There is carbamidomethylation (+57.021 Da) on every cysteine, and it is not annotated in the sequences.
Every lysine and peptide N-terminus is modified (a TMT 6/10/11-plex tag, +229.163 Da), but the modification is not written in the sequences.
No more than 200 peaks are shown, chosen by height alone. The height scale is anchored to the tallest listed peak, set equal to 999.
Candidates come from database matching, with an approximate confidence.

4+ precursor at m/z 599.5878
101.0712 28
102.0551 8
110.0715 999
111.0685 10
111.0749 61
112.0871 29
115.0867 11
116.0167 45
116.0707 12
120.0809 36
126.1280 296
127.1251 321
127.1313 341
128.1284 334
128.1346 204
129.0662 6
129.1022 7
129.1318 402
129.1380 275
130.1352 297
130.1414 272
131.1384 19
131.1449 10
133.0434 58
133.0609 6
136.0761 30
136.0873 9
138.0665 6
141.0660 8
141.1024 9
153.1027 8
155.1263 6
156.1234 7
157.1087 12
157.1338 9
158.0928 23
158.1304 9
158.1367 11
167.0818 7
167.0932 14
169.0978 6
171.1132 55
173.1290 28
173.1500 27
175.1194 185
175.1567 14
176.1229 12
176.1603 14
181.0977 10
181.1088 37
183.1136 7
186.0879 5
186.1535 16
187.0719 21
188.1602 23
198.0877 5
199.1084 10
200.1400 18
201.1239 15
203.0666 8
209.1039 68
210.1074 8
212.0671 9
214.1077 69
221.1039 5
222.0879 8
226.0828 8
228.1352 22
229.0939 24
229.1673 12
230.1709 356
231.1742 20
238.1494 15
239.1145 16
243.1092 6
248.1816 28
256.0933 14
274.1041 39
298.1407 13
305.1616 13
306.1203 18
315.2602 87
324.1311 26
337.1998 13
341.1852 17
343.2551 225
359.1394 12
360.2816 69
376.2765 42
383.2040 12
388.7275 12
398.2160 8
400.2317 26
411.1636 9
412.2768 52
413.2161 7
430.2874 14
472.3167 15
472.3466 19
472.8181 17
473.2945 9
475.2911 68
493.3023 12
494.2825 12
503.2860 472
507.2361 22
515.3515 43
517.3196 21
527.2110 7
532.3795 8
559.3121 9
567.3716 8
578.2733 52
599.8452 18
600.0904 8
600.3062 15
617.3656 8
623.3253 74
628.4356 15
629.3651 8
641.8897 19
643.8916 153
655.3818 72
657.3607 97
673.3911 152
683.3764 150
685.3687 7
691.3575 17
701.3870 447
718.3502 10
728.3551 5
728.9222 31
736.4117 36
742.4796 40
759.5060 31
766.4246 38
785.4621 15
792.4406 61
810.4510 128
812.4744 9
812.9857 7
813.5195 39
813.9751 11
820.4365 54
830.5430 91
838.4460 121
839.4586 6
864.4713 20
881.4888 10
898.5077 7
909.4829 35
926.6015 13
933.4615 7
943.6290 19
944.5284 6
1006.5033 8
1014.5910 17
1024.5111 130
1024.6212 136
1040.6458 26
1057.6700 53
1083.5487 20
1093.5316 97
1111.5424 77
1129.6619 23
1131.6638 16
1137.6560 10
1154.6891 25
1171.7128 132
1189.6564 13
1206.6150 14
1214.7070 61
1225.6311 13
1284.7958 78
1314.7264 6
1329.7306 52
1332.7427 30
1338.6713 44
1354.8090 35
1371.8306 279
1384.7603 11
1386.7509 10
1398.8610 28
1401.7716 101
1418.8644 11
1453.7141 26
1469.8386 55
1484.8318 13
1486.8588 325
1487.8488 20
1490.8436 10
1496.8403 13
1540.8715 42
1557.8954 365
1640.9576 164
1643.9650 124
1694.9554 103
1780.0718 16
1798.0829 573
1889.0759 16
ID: LCPTHADSLNNLANIKR, 99%
Modifications: only the fixed ones
Monoisotopic mass: 2394.3207 Da
Mass error: +0.6 ppm
Intensity explained: 74%
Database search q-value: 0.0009
Source protein: UDP-N-acetylglucosamine--peptide N-acetylglucosaminyltransferase 110 kDa subunit (OGT, O15294)
Residues: 322-338
Neutral mass: 2394.322 Da
Matched peaks:
| m/z | ion |
|---|---|
| 175.12 | y_1 |
| 532.38 | y_2 |
| 759.51 | y_4 |
| 830.54 | y_5 |
| 943.63 | y_6 |
| 472.32 | y_6^2+ |
| 1057.67 | y_7 |
| 1171.71 | y_8 |
| 1284.80 | y_9 |
| 1371.83 | y_10 |
| 1486.86 | y_11 |
| 1557.90 | y_12 |
| 1694.96 | y_13 |
| 898.51 | y_14^2+ |
| 343.26 | b_1 |
| 503.29 | b_2 |
| 701.39 | b_4 |
| 838.45 | b_5 |
| 909.48 | b_6 |
| 1024.51 | b_7 |
| 1111.54 | b_8 |
| 1338.67 | b_10 |
| 157.11 | y_1-18 |
| 158.09 | y_1-17 |
| 515.35 | y_2-17 |
| 628.44 | y_3-17 |
| 742.48 | y_4-17 |
| 813.52 | y_5-17 |
| 926.60 | y_6-17 |
| 1040.65 | y_7-17 |
| 1154.69 | y_8-17 |
| 1354.81 | y_10-17 |
| 1469.84 | y_11-17 |
| 1540.87 | y_12-17 |
| 683.38 | b_4-18 |
| 820.44 | b_5-18 |
| 1006.50 | b_7-18 |
| 1093.53 | b_8-18 |
| 1206.62 | b_9-18 |
| 718.35 | b_11-17^2+ |
| 315.26 | a_1 |
| 475.29 | a_2 |
| 673.39 | a_4 |
| 810.45 | a_5 |
| 881.49 | a_6 |
| 1083.55 | a_8 |
| 171.11 | internal PT-28 |
| 173.13 | internal SL-28 |
| 181.10 | internal PT-18 |
| 181.11 | internal HA-28 |
| 183.11 | internal SL-18 |
| 186.09 | internal AN |
| 187.07 | internal AD |
| 199.11 | internal PT |
| 200.14 | internal LN-28 |
| 201.12 | internal SL |
| 203.07 | internal DS |
| 209.10 | internal HA |
| 221.10 | internal TH-18 |
| 228.14 | internal LN |
| 229.09 | internal NN |
| 239.11 | internal TH |
| 256.09 | internal ADS-18 |
| 274.10 | internal ADS |
| 324.13 | internal HAD |
| 359.14 | internal CPT |
| 411.16 | internal HADS |
| 413.22 | internal NNLA |
| 110.07 | imm H |
| 112.09 | imm R-17 |
| 133.04 | imm C(cam) |
| 230.17 | tag ion |
| 126.13 | reporter ion |
| 127.13 | reporter ion |
| 127.13 | reporter ion |
| 128.13 | reporter ion |
| 128.13 | reporter ion |
| 129.13 | reporter ion |
| 129.14 | reporter ion |
| 130.14 | reporter ion |
| 130.14 | reporter ion |
| 131.14 | reporter ion |
| 131.14 | reporter ion |
| 111.07 | imm H isotope |
| 176.12 | y_1 isotope |
| 210.11 | internal HA isotope |
| 231.17 | tag ion isotope |
| 472.82 | y_6^2+ isotope |

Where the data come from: Material from Homo sapiens was analysed. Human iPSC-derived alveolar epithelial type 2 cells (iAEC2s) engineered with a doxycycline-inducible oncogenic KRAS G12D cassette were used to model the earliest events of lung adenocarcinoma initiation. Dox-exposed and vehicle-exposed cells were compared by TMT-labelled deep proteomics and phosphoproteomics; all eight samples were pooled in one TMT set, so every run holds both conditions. The protease here was trypsin. Analysis was carried out on Q Exactive HF-X. Fragments with a clear isotope pattern were recalculated as singly charged ions.